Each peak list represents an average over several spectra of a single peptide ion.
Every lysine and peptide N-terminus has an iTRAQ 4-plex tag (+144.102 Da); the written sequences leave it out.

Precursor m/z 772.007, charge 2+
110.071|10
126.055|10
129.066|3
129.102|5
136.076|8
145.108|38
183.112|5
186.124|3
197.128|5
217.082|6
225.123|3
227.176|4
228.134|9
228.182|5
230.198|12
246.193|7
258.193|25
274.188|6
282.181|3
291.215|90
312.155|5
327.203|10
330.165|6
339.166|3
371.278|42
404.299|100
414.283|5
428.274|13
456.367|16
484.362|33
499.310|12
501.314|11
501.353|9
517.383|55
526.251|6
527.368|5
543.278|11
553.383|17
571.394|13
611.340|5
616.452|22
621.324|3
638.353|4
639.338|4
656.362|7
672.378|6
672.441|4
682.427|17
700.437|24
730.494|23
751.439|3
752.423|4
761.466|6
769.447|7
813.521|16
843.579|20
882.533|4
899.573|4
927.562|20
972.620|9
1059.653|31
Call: ILISELNVILK, probability 0.99
Mods: only the fixed ones
Elemental formula: C67[13C]6H131N15[15N]2O18
Matched intensity: 78%
Fragment ions:
291.215: y1
404.299: y2
517.383: y3
616.452: y4
730.494: y5
843.579: y6
972.620: y7
1059.653: y8
258.193: b1
371.278: b2
484.362: b3
571.394: b4
700.437: b5
813.521: b6
927.562: b7
274.188: y1-NH3
553.383: b4-H2O
682.427: b5-H2O
230.198: a1
456.367: a3
672.441: a5
899.573: a7
217.082: internal SE
227.176: internal LI
228.134: internal LN
312.155: internal ISE-H2O
327.203: internal LNV
330.165: internal ISE
145.108: tag ion

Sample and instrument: Source species: Plasmodium falciparum. Fragmentation type: HCD.